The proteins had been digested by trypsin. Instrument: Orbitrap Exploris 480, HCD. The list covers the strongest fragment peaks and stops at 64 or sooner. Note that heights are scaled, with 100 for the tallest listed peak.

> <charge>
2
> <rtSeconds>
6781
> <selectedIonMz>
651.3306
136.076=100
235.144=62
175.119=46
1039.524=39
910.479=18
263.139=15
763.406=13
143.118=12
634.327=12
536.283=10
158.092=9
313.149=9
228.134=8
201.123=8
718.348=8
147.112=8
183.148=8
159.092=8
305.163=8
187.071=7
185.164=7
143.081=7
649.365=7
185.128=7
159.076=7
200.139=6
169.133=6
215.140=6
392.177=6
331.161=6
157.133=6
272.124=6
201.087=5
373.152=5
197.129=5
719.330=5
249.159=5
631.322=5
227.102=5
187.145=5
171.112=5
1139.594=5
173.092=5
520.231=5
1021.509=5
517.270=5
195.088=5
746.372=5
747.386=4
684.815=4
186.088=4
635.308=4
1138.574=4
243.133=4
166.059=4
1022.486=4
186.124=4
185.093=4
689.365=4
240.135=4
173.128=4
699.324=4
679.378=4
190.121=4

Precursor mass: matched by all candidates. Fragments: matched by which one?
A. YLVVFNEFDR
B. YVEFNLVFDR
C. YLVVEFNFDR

B

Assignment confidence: 0.99
Explained peaks: imm(Y) = 136.08 | y1-NH3 = 158.09 | y1 = 175.12 | internal NL-CO = 200.14 | internal NL = 228.13 | a2 = 235.14 | b2 = 263.14 | b3 = 392.18 | y4 = 536.28 | y5 = 649.37 | y6-NH3 = 746.37 | y6 = 763.41 | y7 = 910.48 | y8-H2O = 1021.51 | y8-NH3 = 1022.49 | y8 = 1039.52 | y9 = 1138.57